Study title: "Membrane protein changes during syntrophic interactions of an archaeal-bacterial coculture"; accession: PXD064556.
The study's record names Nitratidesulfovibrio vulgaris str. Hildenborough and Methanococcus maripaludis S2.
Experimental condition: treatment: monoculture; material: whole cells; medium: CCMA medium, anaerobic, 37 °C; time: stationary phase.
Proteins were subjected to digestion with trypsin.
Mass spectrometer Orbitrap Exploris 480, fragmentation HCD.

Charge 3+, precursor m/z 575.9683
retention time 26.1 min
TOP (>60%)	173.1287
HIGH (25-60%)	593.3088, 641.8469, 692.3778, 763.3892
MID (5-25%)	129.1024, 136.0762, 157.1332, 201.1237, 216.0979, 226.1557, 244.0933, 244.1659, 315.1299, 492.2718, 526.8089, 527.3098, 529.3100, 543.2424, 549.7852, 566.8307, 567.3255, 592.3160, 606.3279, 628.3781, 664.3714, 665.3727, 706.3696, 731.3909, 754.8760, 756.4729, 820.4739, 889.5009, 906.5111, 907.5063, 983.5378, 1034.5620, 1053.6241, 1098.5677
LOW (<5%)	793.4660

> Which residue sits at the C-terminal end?
R (arginine).

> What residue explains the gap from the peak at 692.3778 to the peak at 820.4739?
A difference of 128.0961 is observed; it matches lysine (K), residue mass 128.0950.

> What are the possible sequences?
SLNEALDYKVGLM(ox)TR
Est. probability: 99%

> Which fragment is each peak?
173.1287 is a2, 763.3892 is y13^2+, 692.3778 is y6, 593.3088 is y5, 641.8469 is y11^2+, 201.1237 is b2, 244.0933 is internal-NE, 731.3909 is y13-CH4SO^2+, 315.1299 is internal-NEA, 754.8760 is y13-NH3^2+, 606.3279 is y10^2+, 492.2718 is y8^2+, 706.3696 is y12^2+, 820.4739 is y7, 529.3100 is y5-CH4SO, 983.5378 is y8, 1098.5677 is y9, 628.3781 is y6-CH4SO, 549.7852 is y9^2+, 1034.5620 is y9-CH4SO, 136.0762 is Y immonium, 216.0979 is internal-NE-CO, 756.4729 is y7-CH4SO

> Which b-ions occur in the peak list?
b2.

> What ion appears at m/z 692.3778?
Ion y6 is the peak at m/z 692.3778: the last 6 residues (VGLMTR), charge 1+.

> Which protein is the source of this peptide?
Tetrahydromethanopterin S-methyltransferase subunit A (or900, Q6LWY9, Methanococcus maripaludis), residues 201 to 215.

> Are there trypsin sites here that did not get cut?
1, after K9.